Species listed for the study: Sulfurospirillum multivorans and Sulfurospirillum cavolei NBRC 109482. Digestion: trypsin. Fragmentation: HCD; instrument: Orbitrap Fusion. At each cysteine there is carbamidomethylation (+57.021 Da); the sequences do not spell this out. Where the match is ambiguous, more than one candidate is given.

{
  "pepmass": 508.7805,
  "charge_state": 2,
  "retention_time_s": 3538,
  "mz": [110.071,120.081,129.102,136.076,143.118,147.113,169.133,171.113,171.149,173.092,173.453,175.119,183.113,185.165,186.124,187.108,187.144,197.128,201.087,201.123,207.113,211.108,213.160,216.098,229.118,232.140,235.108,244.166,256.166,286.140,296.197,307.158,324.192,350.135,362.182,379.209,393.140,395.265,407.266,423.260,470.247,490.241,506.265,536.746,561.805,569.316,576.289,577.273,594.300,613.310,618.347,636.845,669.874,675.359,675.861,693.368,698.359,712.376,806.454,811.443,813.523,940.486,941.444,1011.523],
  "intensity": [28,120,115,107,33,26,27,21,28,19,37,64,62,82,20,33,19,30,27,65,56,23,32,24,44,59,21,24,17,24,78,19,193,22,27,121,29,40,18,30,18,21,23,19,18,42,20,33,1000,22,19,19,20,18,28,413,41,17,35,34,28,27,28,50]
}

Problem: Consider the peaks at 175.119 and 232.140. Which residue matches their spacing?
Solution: The match is glycine (G): gap 57.021, residue mass 57.021.

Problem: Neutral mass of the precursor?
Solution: 1015.546 Da; that is (m/z − 1.00728) times 2.

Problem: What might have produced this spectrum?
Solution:
* [-17.0265]-QVIVSQFGR (confidence 0.99)

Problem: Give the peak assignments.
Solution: y5 (594.300), y6 (693.368), b3 (324.192), y3 (379.209), F immonium (120.081), int(VI-CO) (185.165), a3 (296.197), y1 (175.119), a2 (183.113), y2 (232.140), a4 (395.265), y7 (806.454), int(VS) (187.108), y5-NH3 (577.273), int(VI) (213.160), b4 (423.260), y3-NH3 (362.182), int(SQ) (216.098), b2 (211.108), y4-NH3 (490.241), y5-H2O (576.289), y6-H2O (675.359)